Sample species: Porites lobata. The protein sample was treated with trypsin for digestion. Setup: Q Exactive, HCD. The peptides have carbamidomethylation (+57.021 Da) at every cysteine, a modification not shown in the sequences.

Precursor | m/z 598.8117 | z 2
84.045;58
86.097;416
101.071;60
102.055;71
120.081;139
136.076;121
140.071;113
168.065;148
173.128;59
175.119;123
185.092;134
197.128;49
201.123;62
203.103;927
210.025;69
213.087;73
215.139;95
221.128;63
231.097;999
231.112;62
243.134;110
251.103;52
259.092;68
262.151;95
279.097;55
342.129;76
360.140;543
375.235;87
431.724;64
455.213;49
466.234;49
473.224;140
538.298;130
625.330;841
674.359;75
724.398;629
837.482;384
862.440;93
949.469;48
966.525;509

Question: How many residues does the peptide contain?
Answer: The peptide has 10 residues.

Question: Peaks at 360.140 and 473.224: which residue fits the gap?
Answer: The peaks are 113.084 apart, matching leucine or isoleucine (L/I) with residue mass 113.084.

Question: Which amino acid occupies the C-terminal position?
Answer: Arginine (R).

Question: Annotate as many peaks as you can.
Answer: b2 at 231.097, a2 at 203.103, y5 at 625.330, y6 at 724.398, b3 at 360.140, y8 at 966.525, Imm-L/I at 86.097, y7 at 837.482, b4 at 473.224, y4 at 538.298, y1 at 175.119, Imm-Y at 136.076, internal EL at 243.134, y2 at 262.151, internal EL-CO at 215.139, y3 at 375.235, b3-H2O at 342.129, b2-H2O at 213.087, Imm-E at 102.055, internal EE at 259.092, internal IS at 201.123, internal IS-CO at 173.128, Imm-E-H2O at 84.045, internal SY at 251.103, b4-H2O at 455.213

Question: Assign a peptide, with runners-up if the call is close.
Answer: TEELVSYISR
Probability correct: 99%